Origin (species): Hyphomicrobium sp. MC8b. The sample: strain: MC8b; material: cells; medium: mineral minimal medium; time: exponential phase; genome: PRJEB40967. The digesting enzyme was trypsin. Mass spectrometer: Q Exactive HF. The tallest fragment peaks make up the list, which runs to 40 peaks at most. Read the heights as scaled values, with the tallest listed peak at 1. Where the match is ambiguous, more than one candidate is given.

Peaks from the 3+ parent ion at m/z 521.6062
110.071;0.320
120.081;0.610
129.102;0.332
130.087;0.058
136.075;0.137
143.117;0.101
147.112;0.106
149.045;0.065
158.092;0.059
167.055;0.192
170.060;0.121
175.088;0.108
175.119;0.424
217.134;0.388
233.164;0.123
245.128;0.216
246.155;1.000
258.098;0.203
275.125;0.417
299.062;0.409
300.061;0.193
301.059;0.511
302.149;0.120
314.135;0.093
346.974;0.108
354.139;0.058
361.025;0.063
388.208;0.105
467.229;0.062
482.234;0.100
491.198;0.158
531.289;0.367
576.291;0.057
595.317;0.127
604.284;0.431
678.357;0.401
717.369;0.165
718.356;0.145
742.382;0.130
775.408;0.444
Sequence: HHSELLAPFGLDAR [confident, 99%]
PTMs: none
Elemental formula: C70H107N21O20
Theoretical neutral mass: 1561.8001 Da
Error: -2.1 ppm
Bond coverage: 9 of 13
Protein match: Oligoendopeptidase F (SAMN04488557_0610, A0A1I7MWQ5)
Location: 579-592
Assignments:
ion	m/z
y1	175.119
y2	246.155
y5	531.289
y6	678.357
y7	775.408
y7++	388.208
b2	275.125
b4	491.198
b5	604.284
b6	717.369
y1-NH3	158.092
a5	576.291
int PF-CO	217.134
int PF	245.128
int PFG	302.149
int HSE	354.139
immonium H	110.071
immonium F	120.081